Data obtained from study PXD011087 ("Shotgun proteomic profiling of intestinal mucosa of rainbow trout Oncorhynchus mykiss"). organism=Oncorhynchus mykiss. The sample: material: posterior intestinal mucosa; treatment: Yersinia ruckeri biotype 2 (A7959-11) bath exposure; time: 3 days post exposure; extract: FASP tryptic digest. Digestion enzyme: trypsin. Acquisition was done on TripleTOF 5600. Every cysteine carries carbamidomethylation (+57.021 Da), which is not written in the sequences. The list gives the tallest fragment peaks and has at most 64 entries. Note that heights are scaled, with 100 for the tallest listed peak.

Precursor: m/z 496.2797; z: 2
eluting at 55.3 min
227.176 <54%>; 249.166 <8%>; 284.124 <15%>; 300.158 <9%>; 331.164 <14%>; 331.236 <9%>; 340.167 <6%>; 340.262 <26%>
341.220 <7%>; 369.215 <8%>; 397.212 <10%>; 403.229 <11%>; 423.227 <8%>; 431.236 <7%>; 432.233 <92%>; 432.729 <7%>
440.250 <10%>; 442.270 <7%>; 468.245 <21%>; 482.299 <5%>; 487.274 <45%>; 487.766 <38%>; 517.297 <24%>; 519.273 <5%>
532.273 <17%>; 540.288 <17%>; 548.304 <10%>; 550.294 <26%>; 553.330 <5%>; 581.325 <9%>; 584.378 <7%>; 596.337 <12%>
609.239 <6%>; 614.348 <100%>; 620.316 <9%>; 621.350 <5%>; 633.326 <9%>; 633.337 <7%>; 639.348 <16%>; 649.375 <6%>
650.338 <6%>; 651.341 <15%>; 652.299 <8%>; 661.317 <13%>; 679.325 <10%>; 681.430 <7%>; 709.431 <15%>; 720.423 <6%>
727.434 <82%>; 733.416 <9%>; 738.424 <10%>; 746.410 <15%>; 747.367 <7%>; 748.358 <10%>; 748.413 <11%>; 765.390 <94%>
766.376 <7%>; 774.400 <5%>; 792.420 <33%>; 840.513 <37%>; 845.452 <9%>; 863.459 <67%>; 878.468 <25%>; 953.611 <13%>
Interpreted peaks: y3 +LDR (403.23), y4 +F (550.29), y5 +T (651.34), y6 +N (765.39), y7 +L (878.47), b2 +LL (227.18), b3 +N (341.22), b4 +T (442.27), y5-18 (633.34), y6-18 (747.37), y6-17 (748.36), prec-18(2+) (487.27), prec-17(2+) (487.77)
Best candidate: LLNTFLDR (98%)
Modifications: none
Theoretical neutral mass: 990.5498 Da
Explained intensity: 28%
Cleavages seen: 5 of 7
Neutral mass: 990.545 Da
Order taken from the database: L6-R8